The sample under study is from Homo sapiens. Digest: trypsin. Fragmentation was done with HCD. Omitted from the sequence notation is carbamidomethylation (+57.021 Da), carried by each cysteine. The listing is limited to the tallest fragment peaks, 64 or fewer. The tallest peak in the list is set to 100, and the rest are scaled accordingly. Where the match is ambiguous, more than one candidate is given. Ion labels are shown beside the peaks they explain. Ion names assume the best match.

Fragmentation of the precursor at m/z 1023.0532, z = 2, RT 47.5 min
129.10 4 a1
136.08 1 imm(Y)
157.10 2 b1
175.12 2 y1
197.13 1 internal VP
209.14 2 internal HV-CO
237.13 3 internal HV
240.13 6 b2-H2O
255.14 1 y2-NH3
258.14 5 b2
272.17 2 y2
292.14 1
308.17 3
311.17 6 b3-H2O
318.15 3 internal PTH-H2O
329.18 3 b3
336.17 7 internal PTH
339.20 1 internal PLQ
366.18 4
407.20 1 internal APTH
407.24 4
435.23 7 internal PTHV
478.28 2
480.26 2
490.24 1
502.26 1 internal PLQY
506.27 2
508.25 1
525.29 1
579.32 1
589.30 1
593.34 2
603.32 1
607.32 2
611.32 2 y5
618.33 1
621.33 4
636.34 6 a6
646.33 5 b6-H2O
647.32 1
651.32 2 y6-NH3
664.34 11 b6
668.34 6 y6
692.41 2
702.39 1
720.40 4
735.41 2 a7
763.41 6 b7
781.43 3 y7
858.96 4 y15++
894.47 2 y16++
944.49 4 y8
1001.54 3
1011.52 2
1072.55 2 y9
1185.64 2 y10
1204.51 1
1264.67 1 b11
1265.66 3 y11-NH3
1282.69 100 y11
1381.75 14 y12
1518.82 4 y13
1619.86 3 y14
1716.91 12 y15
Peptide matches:
- [+43.0058]-ITAPTHVPLQYIGPNQPR | 0.99
Modifications: carbamylation on the N-terminus; Calculated monoisotopic mass: 2044.0854 Da; Error: +3.1 ppm; From protein: Serine--tRNA ligase, mitochondrial (SARS2, Q9NP81); Residues the ladder does not order: P14-Q16